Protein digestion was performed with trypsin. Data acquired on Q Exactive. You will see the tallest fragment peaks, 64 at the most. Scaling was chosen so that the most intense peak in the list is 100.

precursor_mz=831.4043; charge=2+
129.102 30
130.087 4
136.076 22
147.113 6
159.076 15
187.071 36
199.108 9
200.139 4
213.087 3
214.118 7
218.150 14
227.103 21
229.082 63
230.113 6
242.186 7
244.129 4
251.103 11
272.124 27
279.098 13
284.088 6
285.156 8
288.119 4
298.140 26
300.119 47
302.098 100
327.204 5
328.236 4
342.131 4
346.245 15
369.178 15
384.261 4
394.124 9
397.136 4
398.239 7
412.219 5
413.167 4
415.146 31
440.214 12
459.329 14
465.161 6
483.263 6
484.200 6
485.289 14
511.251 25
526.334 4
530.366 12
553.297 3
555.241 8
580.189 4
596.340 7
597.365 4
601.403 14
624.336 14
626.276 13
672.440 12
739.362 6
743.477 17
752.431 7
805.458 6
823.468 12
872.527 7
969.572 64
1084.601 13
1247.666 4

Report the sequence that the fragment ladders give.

The precursor appears at m/z 831.4043 with charge 2+; its neutral mass is 1660.794 Da.

y-ion ladder, read starting at the C-terminus, from H2O plus a proton (19.018):
y1 147.113: +128.095 = K
y2 218.150: +71.037 = A
y3 346.245: +128.095 = K
y4 459.329: +113.084 = L/I
y5 530.366: +71.037 = A
y6 601.403: +71.037 = A
y7 672.440: +71.037 = A
y8 743.477: +71.037 = A
y9 872.527: +129.050 = E
y10 969.572: +97.045 = P
y11 1084.601: +115.029 = D
y12 1247.666: +163.065 = Y
Step from the final y ion to the whole peptide (MH+): 414.14 = a gap of unknown composition

The b series goes from the N-terminus, and its starting value is a proton (1.007):
b2 229.082: +228.075 = a gap (could be M + P, or N + N, in either order)
b3 300.119: +71.037 = A
b4 415.146: +115.027 = D

Partial sequence: [228.075 Da]ADYDPEAAAALKAK. Mass does not tell L from I, so L stands for either.

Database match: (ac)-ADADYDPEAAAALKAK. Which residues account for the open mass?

228.075 = (ac)-AD (calculated 228.075)
The peptide's calculated mass is 1660.794 Da.

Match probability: 0.99
Peak identities: {"147.113": "y1", "218.150": "y2", "346.245": "y3", "459.329": "y4", "530.366": "y5", "601.403": "y6", "672.440": "y7", "743.477": "y8", "872.527": "y9", "969.572": "y10", "485.289": "y10²⁺", "1084.601": "y11", "1247.666": "y12", "624.336": "y12²⁺", "229.082": "b2", "300.119": "b3", "415.146": "b4", "129.102": "y1-H2O", "130.087": "y1-NH3", "200.139": "y2-H2O", "328.236": "y3-H2O", "397.136": "b4-H2O", "272.124": "a3", "159.076": "internal DA-CO", "187.071": "internal DA", "199.108": "internal PE-CO", "213.087": "internal DP", "214.118": "internal AAA", "227.103": "internal PE", "242.186": "internal LK", "251.103": "internal DY-CO", "279.098": "internal DY", "285.156": "internal AAAA", "298.140": "internal PEA", "302.098": "internal DAD", "327.204": "internal AAAL", "342.131": "internal DPE", "369.178": "internal PEAA", "384.261": "internal AALK", "394.124": "internal DYD", "413.167": "internal DPEA", "440.214": "internal PEAAA", "465.161": "internal DADY", "511.251": "internal PEAAAA", "136.076": "immonium Y"}